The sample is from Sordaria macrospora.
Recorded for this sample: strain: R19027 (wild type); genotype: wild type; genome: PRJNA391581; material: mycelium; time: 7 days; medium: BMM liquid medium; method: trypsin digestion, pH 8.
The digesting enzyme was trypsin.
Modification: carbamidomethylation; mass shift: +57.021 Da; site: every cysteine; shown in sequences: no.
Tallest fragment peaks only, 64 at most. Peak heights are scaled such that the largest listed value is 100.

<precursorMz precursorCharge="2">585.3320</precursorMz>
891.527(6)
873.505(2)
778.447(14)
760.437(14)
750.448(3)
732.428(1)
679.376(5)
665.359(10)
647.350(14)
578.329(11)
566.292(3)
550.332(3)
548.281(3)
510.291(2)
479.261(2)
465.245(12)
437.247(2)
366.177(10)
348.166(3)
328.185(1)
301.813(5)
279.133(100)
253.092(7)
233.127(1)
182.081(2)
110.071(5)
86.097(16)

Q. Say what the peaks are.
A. {"imm(L/I)": 86.097, "imm(H)": 110.071, "y1": 182.081, "b2": 253.092, "y2": 279.133, "int. DLV": 328.185, "b3-H2O": 348.166, "b3": 366.177, "a4": 437.247, "b4": 465.245, "a5": 550.332, "b5": 578.329, "b6-H2O": 647.350, "b6": 665.359, "a7": 750.448, "b7-H2O": 760.437, "b7": 778.447, "b8": 891.527}

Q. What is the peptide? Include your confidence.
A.
  HDLVISLIPY - 99%

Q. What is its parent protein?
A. Saccharopine dehydrogenase [NADP(+), L-glutamate-forming] (SMACR_02595, A0A8S9A061), residues 62 to 71.

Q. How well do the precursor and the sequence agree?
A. Expected m/z 585.3319; deviation +0.2 ppm.

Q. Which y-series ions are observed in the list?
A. y1 and y2.

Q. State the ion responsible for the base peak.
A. m/z 279.133 represents y2, namely the last 2 residues (PY), charge 1+.